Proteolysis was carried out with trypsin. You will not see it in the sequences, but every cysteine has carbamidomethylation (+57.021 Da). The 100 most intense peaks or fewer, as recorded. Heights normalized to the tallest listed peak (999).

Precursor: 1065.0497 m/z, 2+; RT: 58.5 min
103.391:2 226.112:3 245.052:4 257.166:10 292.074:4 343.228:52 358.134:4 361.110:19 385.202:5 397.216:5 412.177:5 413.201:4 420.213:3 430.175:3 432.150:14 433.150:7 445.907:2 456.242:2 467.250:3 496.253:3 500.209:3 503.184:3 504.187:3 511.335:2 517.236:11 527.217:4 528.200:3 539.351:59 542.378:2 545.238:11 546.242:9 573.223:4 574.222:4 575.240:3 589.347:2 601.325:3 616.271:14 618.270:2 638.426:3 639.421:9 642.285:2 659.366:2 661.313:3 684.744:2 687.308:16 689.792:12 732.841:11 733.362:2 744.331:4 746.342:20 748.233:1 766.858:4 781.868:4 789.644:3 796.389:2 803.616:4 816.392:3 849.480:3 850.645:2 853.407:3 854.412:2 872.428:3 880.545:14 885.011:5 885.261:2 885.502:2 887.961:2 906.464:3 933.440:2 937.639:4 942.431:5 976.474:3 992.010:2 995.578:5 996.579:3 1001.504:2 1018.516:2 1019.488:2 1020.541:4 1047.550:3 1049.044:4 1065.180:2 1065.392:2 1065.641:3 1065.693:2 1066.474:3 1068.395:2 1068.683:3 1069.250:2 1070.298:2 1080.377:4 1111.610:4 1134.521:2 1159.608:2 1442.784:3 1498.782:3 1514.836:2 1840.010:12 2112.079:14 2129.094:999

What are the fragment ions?
y3	343.23
y5	539.35
y6	638.43
y8	880.55
y9	995.58
y13	1442.78
y16^2+	849.48
y18	1840.01
b3	361.11
b4	432.15
b5	545.24
b6	616.27
b7	687.31
b8	744.33
b9	872.43
b10	1019.49
b11	1134.52
b13^2+	689.79
b14^2+	746.34
b5-H2O	527.22
b18-H2O^2+	933.44
b4 M+1	433.15
y9 M+1	996.58

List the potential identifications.
CEAAIAAGKFDDEIVPVPVK
Conf.: confident, 99%
Lower-ranked matches: none found

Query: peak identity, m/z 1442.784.
That peak, m/z 1442.784, is y13: the last 13 residues (GKFDDEIVPVPVK), charge 1+.

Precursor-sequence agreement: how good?
Theoretical m/z 1065.0510; mass error -1.2 ppm.

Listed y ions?
y3, y5, y6, y8, y9, y13, y16 and y18.

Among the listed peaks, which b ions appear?
b3, b4, b5, b6, b7, b8, b9, b10, b11, b13 and b14.